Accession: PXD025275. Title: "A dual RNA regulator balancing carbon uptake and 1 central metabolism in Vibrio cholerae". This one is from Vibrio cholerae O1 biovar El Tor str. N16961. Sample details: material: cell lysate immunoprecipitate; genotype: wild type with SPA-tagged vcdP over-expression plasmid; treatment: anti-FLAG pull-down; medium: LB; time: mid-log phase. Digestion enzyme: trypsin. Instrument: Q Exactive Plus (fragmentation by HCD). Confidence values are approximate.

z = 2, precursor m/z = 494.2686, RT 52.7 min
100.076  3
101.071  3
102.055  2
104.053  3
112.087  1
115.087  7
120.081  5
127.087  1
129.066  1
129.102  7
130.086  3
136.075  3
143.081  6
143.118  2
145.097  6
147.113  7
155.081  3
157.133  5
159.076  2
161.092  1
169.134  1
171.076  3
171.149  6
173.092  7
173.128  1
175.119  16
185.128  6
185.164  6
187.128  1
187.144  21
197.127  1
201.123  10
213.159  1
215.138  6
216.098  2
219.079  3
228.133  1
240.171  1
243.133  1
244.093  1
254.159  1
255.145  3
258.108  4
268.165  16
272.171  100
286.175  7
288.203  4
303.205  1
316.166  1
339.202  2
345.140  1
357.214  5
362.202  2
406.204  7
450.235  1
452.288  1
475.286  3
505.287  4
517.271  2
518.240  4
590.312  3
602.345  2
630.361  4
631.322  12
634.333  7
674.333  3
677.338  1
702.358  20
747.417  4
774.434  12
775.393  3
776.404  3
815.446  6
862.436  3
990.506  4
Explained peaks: 175.119 -> y1+; 272.171 -> y2+; 518.240 -> y4+; 631.322 -> y5+; 316.166 -> y5++; 702.358 -> y6+; 815.446 -> y7+; 173.092 -> b2+; 286.175 -> b3+; 357.214 -> b4+; 254.159 -> y2-H2O+; 255.145 -> y2-NH3+; 450.235 -> y8-NH3++; 155.081 -> b2-H2O+; 268.165 -> b3-H2O+; 339.202 -> b4-H2O+; 452.288 -> b5-H2O+; 145.097 -> a2+; 157.133 -> int IA-CO; 185.128 -> int IA; 187.144 -> int TI-CO; 197.127 -> int TI-H2O; 215.138 -> int TI; 104.053 -> imm M; 112.087 -> imm R-NH3
Peptide candidates:
* ATIALMDPR, 99%
PTMs: none | Elemental formula: C42H74N12O13S | Calculated mass: 986.5219 Da | Error: +0.8 ppm | Bonds covered: 6 of 8 | Protein: CobW C-terminal domain-containing protein (VC_A0527, Q9KM61) | Position in protein: 120-128 | Organism: Vibrio cholerae